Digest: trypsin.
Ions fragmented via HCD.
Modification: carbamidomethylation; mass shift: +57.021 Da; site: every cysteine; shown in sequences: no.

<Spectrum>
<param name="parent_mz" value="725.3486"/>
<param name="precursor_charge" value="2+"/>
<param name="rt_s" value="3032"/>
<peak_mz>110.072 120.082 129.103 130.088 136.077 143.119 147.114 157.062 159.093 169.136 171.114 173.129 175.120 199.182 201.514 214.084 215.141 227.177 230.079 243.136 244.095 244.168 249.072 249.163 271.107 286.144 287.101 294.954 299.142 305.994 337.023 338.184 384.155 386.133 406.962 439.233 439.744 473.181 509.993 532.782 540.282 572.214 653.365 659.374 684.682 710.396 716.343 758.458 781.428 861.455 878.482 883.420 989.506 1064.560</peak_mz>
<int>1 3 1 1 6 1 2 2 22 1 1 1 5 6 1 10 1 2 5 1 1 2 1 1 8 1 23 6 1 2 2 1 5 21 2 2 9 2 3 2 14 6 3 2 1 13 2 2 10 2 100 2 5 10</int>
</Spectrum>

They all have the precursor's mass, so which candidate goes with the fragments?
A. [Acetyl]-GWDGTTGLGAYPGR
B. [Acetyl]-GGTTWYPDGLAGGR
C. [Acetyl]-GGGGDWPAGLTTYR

Choose C, [Acetyl]-GGGGDWPAGLTTYR. Ion types: b and y; matched: 1 for A, 2 for B and 15 for C.

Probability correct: 0.99
Matched peaks:
- 136.077: immonium Y
- 143.119: int. GL-CO
- 157.062: b2
- 159.093: immonium W
- 171.114: int. GL
- 175.120: y1
- 214.084: b3
- 215.141: int. LT
- 230.079: int. GGD
- 271.107: b4
- 287.101: int. GGGD
- 338.184: y2
- 386.133: b5
- 439.233: y3
- 439.744: y8^2
- 532.782: y9^2
- 540.282: y4
- 572.214: b6
- 653.365: y5
- 716.343: prec-H2O^2
- 781.428: y7
- 861.455: y8-NH3
- 878.482: y8
- 1064.560: y9